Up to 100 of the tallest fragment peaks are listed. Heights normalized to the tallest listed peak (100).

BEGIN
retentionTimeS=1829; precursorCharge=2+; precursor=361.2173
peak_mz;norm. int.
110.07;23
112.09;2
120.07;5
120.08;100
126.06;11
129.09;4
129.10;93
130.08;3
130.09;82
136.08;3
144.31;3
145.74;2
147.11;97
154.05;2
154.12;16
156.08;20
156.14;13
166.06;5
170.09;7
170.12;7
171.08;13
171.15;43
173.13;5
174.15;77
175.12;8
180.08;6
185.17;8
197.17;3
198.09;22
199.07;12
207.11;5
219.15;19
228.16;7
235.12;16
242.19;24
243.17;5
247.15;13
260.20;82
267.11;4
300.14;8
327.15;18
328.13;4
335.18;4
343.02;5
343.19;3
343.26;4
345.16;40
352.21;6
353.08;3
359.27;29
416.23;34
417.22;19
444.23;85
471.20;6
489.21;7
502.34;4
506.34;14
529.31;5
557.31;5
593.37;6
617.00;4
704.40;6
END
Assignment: QSFVLK (prob. 0.99)
Modified residues: none | Matched intensity: 62% | Precursor neutral mass: 720.420 Da
Matched peaks:
ion	m/z
imm. F	120.08
y1	147.11
y1-H2O	129.10
b4-H2O	444.23
y2	260.20
y1-NH3	130.09
b3-H2O	345.16
y3	359.27
y2-H2O	242.19
b2-H2O	198.09
internal FV-CO	219.15
y4	506.34
internal FV	247.15
b2-NH3	199.07
y5	593.37
p-H2O^2	352.21
b5-H2O	557.31
y2-NH3	243.17

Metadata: Sample origin: Homo sapiens. Enzyme used for proteolysis: trypsin. Dissociation method: HCD.